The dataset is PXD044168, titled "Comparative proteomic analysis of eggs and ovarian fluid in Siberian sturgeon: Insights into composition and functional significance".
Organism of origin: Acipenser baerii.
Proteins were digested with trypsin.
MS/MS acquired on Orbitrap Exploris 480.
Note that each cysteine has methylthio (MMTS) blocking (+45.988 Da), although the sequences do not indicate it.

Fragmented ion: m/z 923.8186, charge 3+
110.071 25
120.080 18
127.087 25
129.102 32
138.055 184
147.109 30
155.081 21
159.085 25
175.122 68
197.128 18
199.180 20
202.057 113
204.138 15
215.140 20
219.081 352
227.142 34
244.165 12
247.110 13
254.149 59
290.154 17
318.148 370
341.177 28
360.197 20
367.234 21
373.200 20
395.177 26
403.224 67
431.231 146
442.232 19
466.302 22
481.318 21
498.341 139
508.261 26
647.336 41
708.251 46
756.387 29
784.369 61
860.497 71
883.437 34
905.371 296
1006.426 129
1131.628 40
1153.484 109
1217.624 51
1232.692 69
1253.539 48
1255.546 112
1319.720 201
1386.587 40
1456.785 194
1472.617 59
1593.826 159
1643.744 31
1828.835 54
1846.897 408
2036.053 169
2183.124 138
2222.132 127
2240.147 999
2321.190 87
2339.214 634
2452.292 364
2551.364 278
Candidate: AM[Oxidation]VLVGFSQNLHHSTYEELVPLIR
Confidence in the match: 99%
Molecular formula: C125H197N33O36S | Calculated mass: 2768.4320 Da | Error: +0.7 ppm | Cleavages seen: 13 of 23 | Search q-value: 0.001 | Protein: Serum albumin 2-like (alb2, A0AAD8GI69)
Peak identities: 110.071 (immonium H) | 120.080 (immonium F) | 155.081 (b2-CH4SO) | 175.122 (y1) | 197.128 (int VP) | 219.081 (b2) | 247.110 (int M[Oxidation]V) | 254.149 (b3-CH4SO) | 290.154 (a3) | 318.148 (b3) | 360.197 (int M[Oxidation]VL) | 367.234 (b4-CH4SO) | 431.231 (b4) | 466.302 (b5-CH4SO) | 481.318 (y4-NH3) | 498.341 (y4) | 1131.628 (y9) | 1232.692 (y10) | 1319.720 (y11) | 1456.785 (y12) | 1593.826 (y13) | 2036.053 (y17) | 2183.124 (y18) | 2222.132 (y19-H2O) | 2240.147 (y19) | 2321.190 (y20-H2O) | 2339.214 (y20) | 2452.292 (y21) | 2551.364 (y22)